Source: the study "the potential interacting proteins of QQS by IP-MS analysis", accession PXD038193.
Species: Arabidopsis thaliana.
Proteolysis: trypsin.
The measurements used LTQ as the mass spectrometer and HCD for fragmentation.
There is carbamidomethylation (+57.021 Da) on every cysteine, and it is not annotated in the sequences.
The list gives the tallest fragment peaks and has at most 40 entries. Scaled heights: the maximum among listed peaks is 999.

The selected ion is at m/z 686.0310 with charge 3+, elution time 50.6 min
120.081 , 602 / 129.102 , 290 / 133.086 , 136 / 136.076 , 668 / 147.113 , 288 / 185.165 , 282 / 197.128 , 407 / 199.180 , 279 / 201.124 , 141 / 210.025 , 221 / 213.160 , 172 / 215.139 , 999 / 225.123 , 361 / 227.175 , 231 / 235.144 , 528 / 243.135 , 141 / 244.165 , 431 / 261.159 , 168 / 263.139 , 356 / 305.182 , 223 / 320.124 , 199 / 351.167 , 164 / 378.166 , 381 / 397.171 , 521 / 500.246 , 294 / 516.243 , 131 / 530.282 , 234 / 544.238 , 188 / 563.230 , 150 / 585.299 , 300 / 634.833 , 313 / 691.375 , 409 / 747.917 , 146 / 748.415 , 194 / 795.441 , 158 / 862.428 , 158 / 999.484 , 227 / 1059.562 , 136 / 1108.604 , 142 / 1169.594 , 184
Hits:
1. ELGDFLLVGIHNDQTVSAK - 99%
Modified residues: none | Molecular formula: C91H146N24O30 | Mass error: +3.6 ppm | Bonds covered: 9 of 18 | Protein match: Ethanolamine-phosphate cytidylyltransferase (PECT1, Q9ZVI9) | Protein's organism: Arabidopsis thaliana
Matched peaks:
y1+ +K	147.11
y3+ +SA	305.18
y8+	862.43
y9+ +H	999.48
y9++	500.25
y11+ +GI	1169.59
y11++	585.30
y12++ +V	634.83
y13++ +L	691.38
y14++ +L	747.92
b2+ +EL	243.14
y1-H2O+	129.10
y2-NH3+	201.12
b2-H2O+	225.12
b4-H2O+	397.17
b5-H2O+	544.24
a2+	215.14
int(LV-CO)	185.17
int(LL-CO)	199.18
int(LV)	213.16
int(LL)	227.18
int(FL)	261.16
int(GDF)	320.12
Imm-F	120.08
y14++ isotope	748.42